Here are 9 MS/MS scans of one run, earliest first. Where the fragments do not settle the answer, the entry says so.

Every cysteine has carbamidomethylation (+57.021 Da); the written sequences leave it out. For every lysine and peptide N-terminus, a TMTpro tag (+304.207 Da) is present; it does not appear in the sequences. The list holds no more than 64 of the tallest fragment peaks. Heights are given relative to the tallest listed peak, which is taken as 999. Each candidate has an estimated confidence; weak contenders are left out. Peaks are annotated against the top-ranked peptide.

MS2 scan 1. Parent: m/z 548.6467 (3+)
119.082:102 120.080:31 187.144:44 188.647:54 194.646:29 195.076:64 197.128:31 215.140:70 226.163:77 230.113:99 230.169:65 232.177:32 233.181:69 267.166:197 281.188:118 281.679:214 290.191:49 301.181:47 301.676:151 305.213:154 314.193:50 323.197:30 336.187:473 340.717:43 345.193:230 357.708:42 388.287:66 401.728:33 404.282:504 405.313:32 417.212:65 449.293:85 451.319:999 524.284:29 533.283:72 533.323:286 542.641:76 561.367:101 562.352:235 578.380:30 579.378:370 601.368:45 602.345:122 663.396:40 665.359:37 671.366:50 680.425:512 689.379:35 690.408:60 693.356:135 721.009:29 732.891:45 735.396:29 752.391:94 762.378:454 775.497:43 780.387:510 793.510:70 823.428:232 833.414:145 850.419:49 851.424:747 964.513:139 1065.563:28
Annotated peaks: 187.144 internal-LT-CO, 197.128 internal-LT-H2O, 215.140 internal-LT, 226.163 y1^2+, 230.113 internal-TQ, 281.679 y2-NH3^2+, 290.191 y2^2+, 305.213 whole tag, 340.717 y3^2+, 404.282 b1, 451.319 y1, 533.323 b2, 542.641 prec-H2O^3+, 561.367 y2-H2O, 562.352 y2-NH3, 579.378 y2, 663.396 y3-NH3, 665.359 a3, 680.425 y3, 693.356 b3, 752.391 a4, 762.378 b4-H2O, 775.497 y4-H2O, 780.387 b4, 793.510 y4, 823.428 a5, 833.414 b5-H2O, 851.424 b5, 964.513 b6, 1065.563 b7
Rank 1: VECSALTQK
Confidence in the match: firm, 99%

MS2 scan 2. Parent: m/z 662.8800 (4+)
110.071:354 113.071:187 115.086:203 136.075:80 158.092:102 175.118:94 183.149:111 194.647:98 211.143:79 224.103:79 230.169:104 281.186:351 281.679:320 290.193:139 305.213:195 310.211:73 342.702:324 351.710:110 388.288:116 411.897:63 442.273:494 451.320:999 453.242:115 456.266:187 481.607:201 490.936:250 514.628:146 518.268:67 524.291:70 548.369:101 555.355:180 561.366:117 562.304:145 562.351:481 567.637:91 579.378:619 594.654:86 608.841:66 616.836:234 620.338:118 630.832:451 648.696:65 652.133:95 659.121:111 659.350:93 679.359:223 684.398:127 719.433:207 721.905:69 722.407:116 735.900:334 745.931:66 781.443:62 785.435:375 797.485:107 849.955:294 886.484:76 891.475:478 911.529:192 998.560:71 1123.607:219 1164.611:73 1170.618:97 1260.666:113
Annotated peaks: 110.071 imm(H), 183.149 internal-PI-CO, 211.143 internal-PI, 281.679 y2-NH3^2+, 290.193 y2^2+, 305.213 whole tag, 310.211 internal-PIV, 342.702 b3^2+, 442.273 b1, 451.320 y1, 453.242 b9^3+, 456.266 b5^2+, 490.936 b10^3+, 555.355 b2, 561.366 y2-H2O, 562.304 b7^2+, 562.351 y2-NH3, 579.378 y2, 630.832 b8^2+, 659.350 internal-PDHPIV, 679.359 b9^2+, 684.398 b3, 735.900 b10^2+, 785.435 b11^2+, 797.485 b4, 849.955 b12^2+, 891.475 b13-H2O^2+, 911.529 b5, 1123.607 b7, 1260.666 b8
Rank 1: HLEINPDHPIVETLRQK selected as M+1
Confidence in the match: tentative, 50%
Next best: HLEINPDHPIVETLRQ(deam)K [speculative, 35%]
Deamidation and a 13C precursor both add about 1 Da.

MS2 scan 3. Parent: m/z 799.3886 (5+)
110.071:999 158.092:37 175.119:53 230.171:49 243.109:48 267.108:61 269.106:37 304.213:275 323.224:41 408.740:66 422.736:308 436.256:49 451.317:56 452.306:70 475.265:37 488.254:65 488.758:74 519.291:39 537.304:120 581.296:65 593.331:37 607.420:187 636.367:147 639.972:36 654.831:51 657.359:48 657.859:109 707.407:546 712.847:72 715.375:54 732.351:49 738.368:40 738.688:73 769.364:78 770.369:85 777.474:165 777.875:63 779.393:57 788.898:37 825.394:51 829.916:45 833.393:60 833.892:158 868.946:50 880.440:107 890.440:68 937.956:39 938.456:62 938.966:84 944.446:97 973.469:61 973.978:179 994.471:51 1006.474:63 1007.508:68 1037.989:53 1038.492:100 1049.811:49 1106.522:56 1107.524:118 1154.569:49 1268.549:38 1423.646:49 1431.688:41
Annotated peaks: 110.071 imm(H), 158.092 y1-NH3, 175.119 y1, 243.109 internal-NQ, 267.108 internal-HE, 269.106 internal-HM, 304.213 y2^2+, 422.736 b5^2+, 436.256 b1, 488.254 b6^2+, 488.758 b6^2+ isotope, 519.291 b2-H2O, 537.304 b2, 581.296 b7^2+, 593.331 y8^2+, 607.420 y2, 636.367 b3, 654.831 b8^2+, 657.359 y9^2+, 657.859 y9^2+ isotope, 707.407 b4, 769.364 b10^2+, 779.393 y11^2+, 829.916 y12^2+, 833.393 b11^2+, 833.892 b11^2+ isotope, 880.440 y13^2+, 937.956 y14^2+, 938.456 y14^2+ isotope, 938.966 y14^2+ 2nd isotope, 973.469 y15^2+, 973.978 y15^2+ isotope, 1037.989 y16^2+, 1038.492 y16^2+ isotope, 1106.522 y17^2+
Rank 1: MTVAHMWFDNQIHEADTTEDQSGATFDKR selected as M+3
Confidence in the match: firm, 99%

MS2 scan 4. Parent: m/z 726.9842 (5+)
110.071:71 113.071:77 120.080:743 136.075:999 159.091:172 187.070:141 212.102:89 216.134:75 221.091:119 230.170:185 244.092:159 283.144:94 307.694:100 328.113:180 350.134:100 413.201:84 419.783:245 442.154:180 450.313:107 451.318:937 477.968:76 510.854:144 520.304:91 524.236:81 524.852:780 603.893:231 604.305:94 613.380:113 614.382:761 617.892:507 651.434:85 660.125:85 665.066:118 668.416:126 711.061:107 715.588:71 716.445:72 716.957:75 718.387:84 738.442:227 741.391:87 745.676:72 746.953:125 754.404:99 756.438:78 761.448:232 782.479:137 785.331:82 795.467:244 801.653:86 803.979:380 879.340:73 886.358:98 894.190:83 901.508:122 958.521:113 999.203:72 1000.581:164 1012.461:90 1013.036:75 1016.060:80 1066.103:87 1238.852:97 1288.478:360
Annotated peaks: 120.080 imm(F), 136.075 imm(Y), 159.091 imm(W), 187.070 internal-GE, 221.091 internal-YG, 244.092 internal-NE, 307.694 y2^2+, 328.113 internal-N(deam)PD, 350.134 internal-EYG, 419.783 b2^2+, 451.318 y1, 524.852 b4^2+, 614.382 y2, 617.892 b5^2+, 668.416 b6^2+, 761.448 y3, 795.467 b8-NH3^2+, 803.979 b8^2+, 901.508 b10-NH3^2+, 958.521 b11-H2O^2+
Rank 1: TKPIWTRN(deam)PDDITNEEYGEFYK selected as M+1
Confidence in the match: fair, 80%

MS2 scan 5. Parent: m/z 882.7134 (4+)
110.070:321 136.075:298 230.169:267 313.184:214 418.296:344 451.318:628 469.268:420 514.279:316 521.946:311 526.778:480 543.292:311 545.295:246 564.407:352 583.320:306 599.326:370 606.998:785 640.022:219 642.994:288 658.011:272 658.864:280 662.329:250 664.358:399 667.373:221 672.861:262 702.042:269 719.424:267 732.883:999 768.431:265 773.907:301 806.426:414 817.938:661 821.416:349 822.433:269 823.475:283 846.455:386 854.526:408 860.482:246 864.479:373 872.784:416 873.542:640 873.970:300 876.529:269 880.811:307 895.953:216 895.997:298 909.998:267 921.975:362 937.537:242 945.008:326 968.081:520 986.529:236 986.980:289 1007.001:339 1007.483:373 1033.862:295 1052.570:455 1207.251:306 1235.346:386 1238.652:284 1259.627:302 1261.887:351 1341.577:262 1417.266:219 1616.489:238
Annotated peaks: 110.070 imm(H), 451.318 y1, 469.268 y5^2+, 514.279 b7^2+, 564.407 y2, 599.326 b9^2+, 664.358 b10-NH3^2+, 667.373 y9-H2O^2+, 672.861 b10^2+, 937.537 y5, 945.008 b15^2+, 986.529 b16-H2O^2+, 1238.652 y8
Rank 1: GETHQGIGLFPSNFVTADLTAEPEM(ox)IK selected as M+1
Confidence in the match: tentative, 45%
Next best: GETHQGIGLFPSN(deam)FVTADLTAEPEM(ox)IK [speculative, 35%]; GETHQGIGLFPSNFVTADLTAEP(ox)EMIK selected as M+1 [speculative, 5%]

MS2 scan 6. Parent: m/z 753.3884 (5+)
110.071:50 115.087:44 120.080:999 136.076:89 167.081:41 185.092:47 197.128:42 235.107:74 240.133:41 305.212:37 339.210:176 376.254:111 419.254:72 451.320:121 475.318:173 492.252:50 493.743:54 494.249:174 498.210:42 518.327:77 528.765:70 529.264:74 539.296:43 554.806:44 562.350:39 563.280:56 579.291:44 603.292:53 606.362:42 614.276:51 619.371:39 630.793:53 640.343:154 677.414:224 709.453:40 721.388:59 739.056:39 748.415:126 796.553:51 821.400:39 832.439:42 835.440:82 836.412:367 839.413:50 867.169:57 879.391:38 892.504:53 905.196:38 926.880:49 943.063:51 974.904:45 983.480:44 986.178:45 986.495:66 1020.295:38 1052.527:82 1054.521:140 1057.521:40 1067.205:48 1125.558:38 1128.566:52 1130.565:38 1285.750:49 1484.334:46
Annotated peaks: 120.080 imm(F), 305.212 whole tag, 339.210 y3^2+, 419.254 b1, 451.320 y1, 518.327 b2, 562.350 y2-H2O, 619.371 b3, 677.414 y3, 748.415 b4, 835.440 b5, 892.504 y6
Rank 1: NVTESPSFSAGDN(deam)PPVLFSSDFRISGAPEK selected as M+1
Confidence in the match: good, 85%

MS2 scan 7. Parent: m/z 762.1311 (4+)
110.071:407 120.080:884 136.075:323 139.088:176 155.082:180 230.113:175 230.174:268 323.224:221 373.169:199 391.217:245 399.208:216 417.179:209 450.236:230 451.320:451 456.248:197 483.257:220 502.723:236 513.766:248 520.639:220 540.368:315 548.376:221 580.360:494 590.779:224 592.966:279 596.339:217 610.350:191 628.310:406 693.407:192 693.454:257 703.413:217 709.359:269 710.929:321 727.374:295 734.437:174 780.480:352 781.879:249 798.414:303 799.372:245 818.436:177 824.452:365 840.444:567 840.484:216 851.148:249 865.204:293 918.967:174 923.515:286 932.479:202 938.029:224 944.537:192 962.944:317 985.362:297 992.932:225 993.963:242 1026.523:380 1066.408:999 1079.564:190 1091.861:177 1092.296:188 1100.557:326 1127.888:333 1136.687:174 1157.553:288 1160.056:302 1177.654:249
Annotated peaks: 120.080 imm(F), 136.075 imm(Y), 230.113 internal-AAS, 451.320 y1, 580.360 y2, 628.310 b2, 693.454 y3, 709.359 b3-H2O, 727.374 b3, 780.480 y4, 798.414 b4, 1026.523 b6, 1160.056 y19^2+
Rank 1: CYVALDFEQEMATAASSSSLEK
Confidence in the match: good, 90%

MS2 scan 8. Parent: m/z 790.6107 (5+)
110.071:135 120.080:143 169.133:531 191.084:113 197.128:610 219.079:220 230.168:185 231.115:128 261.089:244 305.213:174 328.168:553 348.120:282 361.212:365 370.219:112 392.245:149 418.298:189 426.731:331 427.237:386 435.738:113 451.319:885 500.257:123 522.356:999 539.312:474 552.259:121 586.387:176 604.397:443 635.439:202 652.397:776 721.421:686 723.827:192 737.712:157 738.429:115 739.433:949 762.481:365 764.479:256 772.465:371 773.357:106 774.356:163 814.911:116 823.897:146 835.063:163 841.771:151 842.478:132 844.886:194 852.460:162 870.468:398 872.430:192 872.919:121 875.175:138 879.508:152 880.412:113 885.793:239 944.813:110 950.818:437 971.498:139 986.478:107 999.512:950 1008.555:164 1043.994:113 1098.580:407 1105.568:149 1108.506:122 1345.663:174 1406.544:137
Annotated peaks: 110.071 imm(H), 120.080 imm(F), 169.133 internal-VP-CO, 191.084 internal-SM-CO, 197.128 internal-VP, 219.079 internal-SM, 231.115 internal-VM, 261.089 internal-ME, 305.213 whole tag, 328.168 internal-PVM, 348.120 internal-SME, 392.245 b1, 427.237 internal-VPVM, 451.319 y1, 522.356 y2, 539.312 b2, 635.439 y3, 652.397 b3, 721.421 b4-H2O, 739.433 b4, 764.479 y4, 841.771 y17^3+, 842.478 a5, 852.460 b5-H2O, 870.468 b5, 879.508 y5, 950.818 y20^3+, 999.512 b6, 1008.555 y6, 1098.580 b7, 1105.568 y14^2+
Rank 1: SFISMEVPVMVVN(deam)GKDDMHDVEDELAK selected as M+1
Confidence in the match: good, 90%

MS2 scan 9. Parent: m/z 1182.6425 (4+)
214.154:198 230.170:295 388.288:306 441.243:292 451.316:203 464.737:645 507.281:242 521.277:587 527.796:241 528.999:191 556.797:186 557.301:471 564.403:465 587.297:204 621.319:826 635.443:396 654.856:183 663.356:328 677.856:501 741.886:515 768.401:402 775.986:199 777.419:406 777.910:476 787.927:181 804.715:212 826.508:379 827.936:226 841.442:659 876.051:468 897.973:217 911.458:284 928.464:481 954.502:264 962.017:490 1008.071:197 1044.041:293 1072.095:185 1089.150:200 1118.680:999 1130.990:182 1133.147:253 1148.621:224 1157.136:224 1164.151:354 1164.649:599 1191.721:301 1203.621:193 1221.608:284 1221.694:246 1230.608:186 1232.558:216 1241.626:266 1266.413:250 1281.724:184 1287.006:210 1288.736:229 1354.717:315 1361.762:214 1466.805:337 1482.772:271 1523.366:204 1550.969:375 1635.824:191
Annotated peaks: 441.243 internal-LQAQ, 451.316 y1, 464.737 b5^2+, 521.277 b6^2+, 556.797 b7^2+, 557.301 b7^2+ isotope, 564.403 y2, 621.319 b8^2+, 635.443 y3, 677.856 b9^2+, 741.886 b10^2+, 768.401 b11-H2O^2+, 775.986 y9^2+, 777.419 b11^2+, 826.508 y10^2+, 841.442 b12^2+, 876.051 y11^2+, 897.973 b13^2+, 928.464 b5, 962.017 b14^2+, 1118.680 y8, 1164.649 y16^2+, 1241.626 b8, 1354.717 b9, 1482.772 b10, 1550.969 y9
Rank 1: VHEEEIAELQAQIQYAQISVEM(ox)DVTKPDLSAALK selected as M+2
Confidence in the match: firm, 98%

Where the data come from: Taxonomy: Homo sapiens. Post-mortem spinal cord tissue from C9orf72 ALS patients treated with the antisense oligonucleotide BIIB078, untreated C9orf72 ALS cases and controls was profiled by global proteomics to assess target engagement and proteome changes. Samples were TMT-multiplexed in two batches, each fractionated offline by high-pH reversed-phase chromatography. The sample: run type: fraction series; material: spinal cord tissue; extract: high-pH reversed-phase peptide fraction; fraction: 86. The protease used was trypsin. Which instrument and fragmentation? Orbitrap Astral and HCD.